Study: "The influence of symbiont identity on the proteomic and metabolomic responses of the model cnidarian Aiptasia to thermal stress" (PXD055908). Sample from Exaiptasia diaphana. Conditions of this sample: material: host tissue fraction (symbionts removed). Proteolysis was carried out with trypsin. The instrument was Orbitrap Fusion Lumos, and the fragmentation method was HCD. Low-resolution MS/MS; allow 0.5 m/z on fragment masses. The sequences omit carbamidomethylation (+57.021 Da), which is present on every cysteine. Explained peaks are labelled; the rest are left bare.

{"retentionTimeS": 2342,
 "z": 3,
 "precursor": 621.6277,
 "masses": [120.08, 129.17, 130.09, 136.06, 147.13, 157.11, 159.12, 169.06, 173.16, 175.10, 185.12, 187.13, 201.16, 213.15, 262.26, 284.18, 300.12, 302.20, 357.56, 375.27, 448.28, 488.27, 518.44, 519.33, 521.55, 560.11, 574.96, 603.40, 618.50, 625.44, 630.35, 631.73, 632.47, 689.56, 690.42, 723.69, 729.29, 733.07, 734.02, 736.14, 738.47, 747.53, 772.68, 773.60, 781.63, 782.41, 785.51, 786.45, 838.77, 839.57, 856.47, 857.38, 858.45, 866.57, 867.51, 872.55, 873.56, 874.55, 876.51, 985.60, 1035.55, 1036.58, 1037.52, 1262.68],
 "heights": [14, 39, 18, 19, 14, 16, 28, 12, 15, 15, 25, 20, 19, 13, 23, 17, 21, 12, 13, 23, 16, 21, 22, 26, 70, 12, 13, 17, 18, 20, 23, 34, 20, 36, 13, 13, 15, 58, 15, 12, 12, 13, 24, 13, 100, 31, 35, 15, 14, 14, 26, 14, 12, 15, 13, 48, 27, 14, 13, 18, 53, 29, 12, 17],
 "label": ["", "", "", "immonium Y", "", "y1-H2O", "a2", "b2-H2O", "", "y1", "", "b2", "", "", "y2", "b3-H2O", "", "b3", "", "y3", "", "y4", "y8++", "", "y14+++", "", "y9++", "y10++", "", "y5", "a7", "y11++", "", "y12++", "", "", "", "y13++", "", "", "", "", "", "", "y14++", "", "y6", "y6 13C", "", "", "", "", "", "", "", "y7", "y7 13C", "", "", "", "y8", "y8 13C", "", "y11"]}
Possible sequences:
1. VSDPSDGGLYSCHLISR, 0.99
Modified residues: only the fixed ones; Formula: C78H123N23O28S; Explained intensity: 57%; Bonds covered: 15 of 16; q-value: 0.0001; Observed mass: 1861.861 Da; Residues whose order the peaks leave open: V1-S2